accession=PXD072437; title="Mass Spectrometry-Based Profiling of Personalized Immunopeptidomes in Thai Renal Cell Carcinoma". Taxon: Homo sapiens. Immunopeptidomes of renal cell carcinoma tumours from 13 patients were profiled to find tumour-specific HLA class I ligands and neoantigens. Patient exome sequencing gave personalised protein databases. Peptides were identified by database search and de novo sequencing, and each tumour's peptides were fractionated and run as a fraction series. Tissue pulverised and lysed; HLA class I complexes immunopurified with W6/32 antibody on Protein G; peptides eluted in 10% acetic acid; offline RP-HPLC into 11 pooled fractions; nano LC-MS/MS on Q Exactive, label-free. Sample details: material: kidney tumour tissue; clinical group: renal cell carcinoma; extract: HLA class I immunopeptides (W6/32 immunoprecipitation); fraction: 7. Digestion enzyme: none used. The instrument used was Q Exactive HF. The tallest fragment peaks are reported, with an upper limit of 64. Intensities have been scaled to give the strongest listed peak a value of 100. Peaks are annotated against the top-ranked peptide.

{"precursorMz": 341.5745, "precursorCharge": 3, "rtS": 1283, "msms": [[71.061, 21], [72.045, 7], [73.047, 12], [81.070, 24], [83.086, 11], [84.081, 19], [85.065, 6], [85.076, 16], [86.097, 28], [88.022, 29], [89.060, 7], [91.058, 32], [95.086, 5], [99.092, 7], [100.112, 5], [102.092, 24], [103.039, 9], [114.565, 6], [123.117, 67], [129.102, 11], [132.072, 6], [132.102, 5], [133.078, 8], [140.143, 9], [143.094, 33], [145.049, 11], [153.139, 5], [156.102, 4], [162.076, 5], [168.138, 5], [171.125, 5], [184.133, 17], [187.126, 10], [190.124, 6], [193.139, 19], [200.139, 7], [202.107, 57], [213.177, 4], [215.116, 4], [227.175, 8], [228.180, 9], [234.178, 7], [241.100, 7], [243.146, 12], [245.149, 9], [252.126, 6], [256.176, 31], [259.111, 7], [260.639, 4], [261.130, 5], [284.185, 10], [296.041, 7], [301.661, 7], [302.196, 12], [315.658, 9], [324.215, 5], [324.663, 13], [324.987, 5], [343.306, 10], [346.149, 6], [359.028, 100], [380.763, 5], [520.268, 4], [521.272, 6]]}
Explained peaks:
132.10	y1
256.18	b2
227.18	y2-H2O
324.22	b6-H2O 2+
380.76	b7-H2O 2+
228.18	a2
84.08	immonium K-NH3
86.10	immonium L/I
Top candidate: RVPIAKILL
How sure: likely
Observed mass: 1021.702 Da